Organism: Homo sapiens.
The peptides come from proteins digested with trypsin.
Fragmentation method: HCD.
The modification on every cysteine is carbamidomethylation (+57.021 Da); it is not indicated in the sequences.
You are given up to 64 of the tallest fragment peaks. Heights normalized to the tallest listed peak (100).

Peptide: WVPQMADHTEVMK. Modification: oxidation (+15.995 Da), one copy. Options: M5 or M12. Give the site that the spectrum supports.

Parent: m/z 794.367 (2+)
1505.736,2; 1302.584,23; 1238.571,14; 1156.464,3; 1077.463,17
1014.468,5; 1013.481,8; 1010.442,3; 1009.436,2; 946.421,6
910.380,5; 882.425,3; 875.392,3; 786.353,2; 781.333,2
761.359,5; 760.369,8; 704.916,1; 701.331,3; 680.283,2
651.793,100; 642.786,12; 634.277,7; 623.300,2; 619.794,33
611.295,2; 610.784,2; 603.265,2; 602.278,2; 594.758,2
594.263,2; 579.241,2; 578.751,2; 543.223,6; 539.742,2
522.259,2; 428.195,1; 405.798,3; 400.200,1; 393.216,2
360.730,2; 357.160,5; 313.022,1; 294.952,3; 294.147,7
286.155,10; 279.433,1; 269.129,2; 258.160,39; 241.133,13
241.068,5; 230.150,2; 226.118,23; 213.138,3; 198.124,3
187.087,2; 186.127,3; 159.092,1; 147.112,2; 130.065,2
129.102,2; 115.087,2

The modified residue is M12: WVPQMADHTEVM[Oxidation]K. The observation of y2 at 294.147, y6 at 760.369 and y8 at 946.421 is consistent with M12 and inconsistent with M5.

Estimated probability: 99%
Assignments: 129.10 is y1-H2O, 147.11 is y1, 159.09 is imm. W, 198.12 is PQ-CO internal, 226.12 is PQ internal, 230.15 is y2-CH4SO, 258.16 is a2, 286.16 is b2, 294.15 is y2, 357.16 is PQM internal, 393.22 is y3, 428.20 is PQMA internal, 522.26 is y4, 543.22 is PQMAD internal, 594.26 is y10-H2O++, 594.76 is y10-NH3++, 603.27 is y10++, 619.79 is y11-CH4SO++, 623.30 is y5, 642.79 is y11-H2O++, 651.79 is y11++, 680.28 is PQMADH internal, 701.33 is y12++, 760.37 is y6, 875.39 is y7, 882.43 is y8-CH4SO, 946.42 is y8, 1077.46 is y9, 1302.58 is y11